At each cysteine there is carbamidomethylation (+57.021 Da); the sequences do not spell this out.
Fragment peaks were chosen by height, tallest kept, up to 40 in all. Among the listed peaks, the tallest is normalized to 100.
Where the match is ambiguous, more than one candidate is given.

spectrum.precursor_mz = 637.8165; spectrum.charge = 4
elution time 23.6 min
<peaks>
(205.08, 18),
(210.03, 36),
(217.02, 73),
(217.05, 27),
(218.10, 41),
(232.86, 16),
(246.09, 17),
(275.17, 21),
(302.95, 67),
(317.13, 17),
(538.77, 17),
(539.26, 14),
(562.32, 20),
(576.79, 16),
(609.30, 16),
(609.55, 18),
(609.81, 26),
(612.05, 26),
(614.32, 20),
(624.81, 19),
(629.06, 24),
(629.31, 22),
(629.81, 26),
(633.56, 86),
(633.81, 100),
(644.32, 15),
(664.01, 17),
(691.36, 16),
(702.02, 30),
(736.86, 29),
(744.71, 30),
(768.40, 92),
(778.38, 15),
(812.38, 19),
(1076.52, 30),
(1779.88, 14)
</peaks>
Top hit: NMAKDKERNQEKPSNSESSLGAK
Reliability: 90%
Mods: none
Bond coverage: 8 of 22
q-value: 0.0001
Protein: Nuclear speckle splicing regulatory protein 1 (NSRP1, Q9H0G5)
Residues: 477-499
Taxon: Homo sapiens
Fragment ions: 218.10 = a2, 246.09 = b2, 275.17 = y3, 317.13 = b3, 538.77 = y11^2, 562.32 = y6, 633.56 = p-NH3^4, 633.81 = p-NH3^4 13C, 691.36 = y7, 702.02 = y19^3, 736.86 = b12^2, 744.71 = y20^3, 768.40 = y21^3, 778.38 = y8, 1076.52 = y11

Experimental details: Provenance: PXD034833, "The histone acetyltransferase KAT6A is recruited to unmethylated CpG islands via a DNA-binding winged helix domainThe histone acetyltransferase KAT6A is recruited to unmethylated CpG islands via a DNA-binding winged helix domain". The sample comes from Homo sapiens. Sample details: strain: HEK293; material: cells; extract: FLAG immunoprecipitation. Proteolysis was carried out with trypsin. Fragmentation by HCD; spectra measured on Q Exactive HF.